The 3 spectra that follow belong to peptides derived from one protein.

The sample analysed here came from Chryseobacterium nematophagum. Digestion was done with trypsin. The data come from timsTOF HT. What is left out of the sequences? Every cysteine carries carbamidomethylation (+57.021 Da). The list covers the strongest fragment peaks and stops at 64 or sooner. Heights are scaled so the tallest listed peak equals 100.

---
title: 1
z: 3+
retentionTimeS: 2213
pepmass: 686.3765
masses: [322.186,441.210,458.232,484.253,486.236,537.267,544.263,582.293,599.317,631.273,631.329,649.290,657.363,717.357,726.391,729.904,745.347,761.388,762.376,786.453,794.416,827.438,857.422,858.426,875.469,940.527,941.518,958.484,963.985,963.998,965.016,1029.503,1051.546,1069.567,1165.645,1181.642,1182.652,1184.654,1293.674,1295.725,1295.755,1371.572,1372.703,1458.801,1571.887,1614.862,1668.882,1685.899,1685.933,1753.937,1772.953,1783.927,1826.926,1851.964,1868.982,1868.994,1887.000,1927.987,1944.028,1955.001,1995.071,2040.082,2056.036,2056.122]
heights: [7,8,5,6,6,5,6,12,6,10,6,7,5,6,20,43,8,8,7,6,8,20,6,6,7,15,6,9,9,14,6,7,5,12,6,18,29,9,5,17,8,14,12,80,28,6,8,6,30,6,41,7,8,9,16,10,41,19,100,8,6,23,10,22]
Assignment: LGNSNIYIIELTNKHAEK [99%]
What each peak is: {"484.253": "y4", "486.236": "b5", "582.293": "b6-NH3", "599.317": "b6", "726.391": "y6", "729.904": "y12++", "745.347": "b7-NH3", "762.376": "b7", "786.453": "y13++", "827.438": "y7", "875.469": "b8", "940.527": "y8", "963.998": "y17-NH3++", "1051.546": "y9-H2O", "1069.567": "y9", "1182.652": "y10", "1295.725": "y11", "1458.801": "y12", "1571.887": "y13", "1668.882": "y14-NH3", "1685.933": "y14", "1772.953": "y15", "1868.982": "y16-H2O", "1887.000": "y16", "1944.028": "y17"}

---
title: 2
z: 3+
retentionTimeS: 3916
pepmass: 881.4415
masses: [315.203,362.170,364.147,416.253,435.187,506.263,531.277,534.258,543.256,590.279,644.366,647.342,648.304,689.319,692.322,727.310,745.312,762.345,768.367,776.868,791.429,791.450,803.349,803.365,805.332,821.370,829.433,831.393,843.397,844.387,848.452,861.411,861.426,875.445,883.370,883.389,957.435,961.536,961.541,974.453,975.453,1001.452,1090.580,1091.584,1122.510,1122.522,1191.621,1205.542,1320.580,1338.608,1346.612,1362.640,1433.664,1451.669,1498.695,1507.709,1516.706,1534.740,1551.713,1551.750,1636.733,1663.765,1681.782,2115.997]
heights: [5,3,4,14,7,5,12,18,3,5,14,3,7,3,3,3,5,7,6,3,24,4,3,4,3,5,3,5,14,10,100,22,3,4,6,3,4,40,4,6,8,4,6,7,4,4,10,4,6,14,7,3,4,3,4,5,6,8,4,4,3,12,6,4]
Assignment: ATFDVNNVNFTDLTELGFLDTPAK [99%]
What each peak is: {"315.203": "y3", "362.170": "int FDV", "416.253": "y4", "435.187": "b4", "506.263": "a5", "531.277": "y5", "534.258": "b5", "644.366": "y6", "648.304": "b6", "745.312": "b7-NH3", "762.345": "b7", "791.429": "y7", "843.397": "b8-H2O", "844.387": "b8-NH3", "848.452": "y8", "861.411": "b8", "875.445": "parent-H2O+++", "957.435": "b9-H2O", "961.536": "y9", "975.453": "b9", "1090.580": "y10", "1091.584": "y10 M+1", "1122.522": "b10", "1191.621": "y11", "1205.542": "b11-H2O", "1320.580": "b12-H2O", "1338.608": "b12", "1433.664": "b13-H2O", "1451.669": "b13", "1534.740": "b14-H2O", "1663.765": "b15-H2O", "1681.782": "b15"}

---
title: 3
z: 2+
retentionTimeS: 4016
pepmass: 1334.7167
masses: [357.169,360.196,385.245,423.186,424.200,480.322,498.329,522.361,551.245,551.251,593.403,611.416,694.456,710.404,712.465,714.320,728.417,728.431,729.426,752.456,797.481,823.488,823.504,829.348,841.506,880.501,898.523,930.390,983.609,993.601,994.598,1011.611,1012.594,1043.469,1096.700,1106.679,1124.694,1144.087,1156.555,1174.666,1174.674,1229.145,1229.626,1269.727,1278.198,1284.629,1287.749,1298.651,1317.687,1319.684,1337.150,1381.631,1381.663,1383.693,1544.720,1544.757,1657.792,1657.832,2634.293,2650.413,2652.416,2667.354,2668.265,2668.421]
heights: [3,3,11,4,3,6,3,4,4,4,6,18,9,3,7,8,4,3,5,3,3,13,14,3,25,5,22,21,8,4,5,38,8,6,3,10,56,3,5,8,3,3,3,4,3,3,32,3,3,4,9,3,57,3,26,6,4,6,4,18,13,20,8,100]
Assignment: IASLILTEGLIYPQLLTDYQM[Oxidation]EK [99%]
What each peak is: {"385.245": "b4", "423.186": "y3", "480.322": "b5-H2O", "498.329": "b5", "551.251": "y4", "593.403": "b6-H2O", "611.416": "b6", "694.456": "b7-H2O", "712.465": "b7", "714.320": "y5", "823.488": "b8-H2O", "829.348": "y6", "841.506": "b8", "880.501": "b9-H2O", "898.523": "b9", "930.390": "y7", "983.609": "a10", "993.601": "b10-H2O", "994.598": "b10-H2O M+1", "1011.611": "b10", "1043.469": "y8", "1096.700": "a11", "1106.679": "b11-H2O", "1124.694": "b11", "1156.555": "y9", "1269.727": "b12-H2O", "1284.629": "y10", "1287.749": "b12", "1381.663": "y11", "1544.720": "y12", "1657.832": "y13", "2668.421": "parent"}

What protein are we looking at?
Uncharacterized protein (D1632_12115, A0A3M7L8M7).

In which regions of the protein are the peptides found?
IASLILTEGLIYPQLLTDYQMEK (74-96), ATFDVNNVNFTDLTELGFLDTPAK (118-141), LGNSNIYIIELTNKHAEK (154-171).

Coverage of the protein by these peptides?
Sequence coverage is 34% (65 of 192 residues).